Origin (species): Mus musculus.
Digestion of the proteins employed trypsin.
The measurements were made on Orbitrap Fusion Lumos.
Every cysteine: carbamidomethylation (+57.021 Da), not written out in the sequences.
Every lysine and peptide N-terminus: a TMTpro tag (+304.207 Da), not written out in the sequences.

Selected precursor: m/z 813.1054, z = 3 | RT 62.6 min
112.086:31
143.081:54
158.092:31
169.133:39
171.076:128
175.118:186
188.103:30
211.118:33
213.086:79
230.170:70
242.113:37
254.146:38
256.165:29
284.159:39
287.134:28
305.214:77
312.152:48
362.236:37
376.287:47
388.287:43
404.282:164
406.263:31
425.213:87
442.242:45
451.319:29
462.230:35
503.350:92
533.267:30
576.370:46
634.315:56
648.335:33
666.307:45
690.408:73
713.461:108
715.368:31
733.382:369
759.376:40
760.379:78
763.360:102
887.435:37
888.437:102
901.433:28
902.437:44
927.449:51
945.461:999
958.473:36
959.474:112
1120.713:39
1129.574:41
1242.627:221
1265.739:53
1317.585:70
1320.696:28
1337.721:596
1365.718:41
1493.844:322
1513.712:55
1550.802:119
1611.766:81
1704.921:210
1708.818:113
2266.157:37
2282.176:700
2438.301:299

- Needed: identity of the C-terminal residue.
  Arginine, written R.

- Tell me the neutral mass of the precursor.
  2436.294 Da, found by subtracting 1.00728 from the m/z and multiplying the difference by 3.

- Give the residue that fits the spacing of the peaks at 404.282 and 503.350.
  Gap: 99.068 | Match: valine (V) | Residue mass: 99.068

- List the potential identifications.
  VVARPPPVGAEDPDVTASAER - 0.99

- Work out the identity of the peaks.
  [(175.118, "y1"), (188.103, "y3^2"), (462.230, "y4"), (533.267, "y5"), (634.315, "y6"), (733.382, "y7"), (945.461, "y9"), (1317.585, "y13"), (1513.712, "y15"), (404.282, "b1"), (503.350, "b2"), (1120.713, "b8"), (1704.921, "b14"), (158.092, "y1-NH3"), (287.134, "y2-NH3"), (715.368, "y7-H2O"), (927.449, "y9-H2O"), (959.474, "y19-NH3^2"), (713.461, "b4-NH3"), (376.287, "a1"), (312.152, "internal-PDV"), (112.086, "imm(R-NH3)"), (305.214, "tag ion")]